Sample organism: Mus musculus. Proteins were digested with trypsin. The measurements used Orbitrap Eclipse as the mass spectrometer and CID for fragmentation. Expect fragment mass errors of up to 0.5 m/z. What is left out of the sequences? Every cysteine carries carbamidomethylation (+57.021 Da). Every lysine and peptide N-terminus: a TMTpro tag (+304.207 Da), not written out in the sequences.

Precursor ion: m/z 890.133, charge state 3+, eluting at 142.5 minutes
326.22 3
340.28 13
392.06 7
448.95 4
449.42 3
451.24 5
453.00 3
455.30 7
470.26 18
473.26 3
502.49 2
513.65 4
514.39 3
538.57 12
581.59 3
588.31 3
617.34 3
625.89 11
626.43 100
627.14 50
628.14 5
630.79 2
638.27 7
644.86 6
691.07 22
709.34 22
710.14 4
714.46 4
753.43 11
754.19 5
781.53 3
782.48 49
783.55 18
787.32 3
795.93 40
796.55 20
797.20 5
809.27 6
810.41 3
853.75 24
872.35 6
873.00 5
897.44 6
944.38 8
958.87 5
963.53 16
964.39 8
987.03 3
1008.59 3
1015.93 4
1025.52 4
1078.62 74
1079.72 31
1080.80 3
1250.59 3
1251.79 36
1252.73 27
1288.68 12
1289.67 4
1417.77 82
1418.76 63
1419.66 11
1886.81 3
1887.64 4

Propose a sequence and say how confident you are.
WFDPLDPLEPEQDPFSK
Posterior probability: 99%

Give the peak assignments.
y1 = 451.24 | y2 = 538.57 | y4 = 782.48 | y5 = 897.44 | y5^2 = 449.42 | y6 = 1025.52 | y8 = 1251.79 | y8^2 = 626.43 | y9^2 = 691.07 | y11^2 = 795.93 | y12^2 = 853.75 | y15^2 = 1015.93 | b2 = 638.27 | b3 = 753.43 | b5 = 963.53 | b6 = 1078.62 | b8 = 1288.68 | b8^2 = 644.86 | b9 = 1417.77 | b9^2 = 709.34 | b13 = 1886.81 | b13^2 = 944.38 | y6-NH3 = 1008.59 | y8-H2O^2 = 617.34 | y4 13C = 783.55 | b5 13C = 964.39 | b6 13C = 1079.72 | y8 13C = 1252.73 | b8 13C = 1289.67 | b9 13C = 1418.76 | b13 13C = 1887.64